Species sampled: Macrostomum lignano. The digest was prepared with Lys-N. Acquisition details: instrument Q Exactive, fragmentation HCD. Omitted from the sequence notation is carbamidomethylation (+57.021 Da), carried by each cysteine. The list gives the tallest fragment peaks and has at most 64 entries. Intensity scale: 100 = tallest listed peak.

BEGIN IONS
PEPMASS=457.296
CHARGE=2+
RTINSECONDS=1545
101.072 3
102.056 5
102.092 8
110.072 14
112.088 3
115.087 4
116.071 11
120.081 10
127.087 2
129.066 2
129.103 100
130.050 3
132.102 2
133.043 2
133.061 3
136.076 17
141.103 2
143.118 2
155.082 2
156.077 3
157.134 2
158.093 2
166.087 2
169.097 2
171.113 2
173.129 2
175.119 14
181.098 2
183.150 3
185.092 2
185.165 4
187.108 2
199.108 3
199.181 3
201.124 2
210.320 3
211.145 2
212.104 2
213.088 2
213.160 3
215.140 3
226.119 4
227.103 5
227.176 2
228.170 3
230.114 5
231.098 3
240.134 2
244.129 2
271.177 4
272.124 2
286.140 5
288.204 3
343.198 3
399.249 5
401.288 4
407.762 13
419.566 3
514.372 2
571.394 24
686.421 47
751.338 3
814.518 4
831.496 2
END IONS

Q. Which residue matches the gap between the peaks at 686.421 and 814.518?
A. Gap: 128.097 | Match: lysine (K) | Residue mass: 128.095

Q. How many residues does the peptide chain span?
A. Length: 8 residues.

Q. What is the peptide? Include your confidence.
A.
#1 VKDGLIIR (secure)

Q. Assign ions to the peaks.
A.
- R-NH3 immonium, 112.088
- y1-NH3+, 158.093
- y1+, 175.119
- b2-NH3+, 211.145
- b2+, 228.170
- y2-NH3+, 271.177
- internal-DGL, 286.140
- y2+, 288.204
- b3+, 343.198
- y7-NH3++, 399.249
- y3+, 401.288
- y7++, 407.762
- y4+, 514.372
- y5+, 571.394
- y6+, 686.421
- y7+, 814.518

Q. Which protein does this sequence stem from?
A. Ribosomal protein L19 (A0A1I8I4W7), residues 1600 to 1607; number of other genes with the same peptide: 2.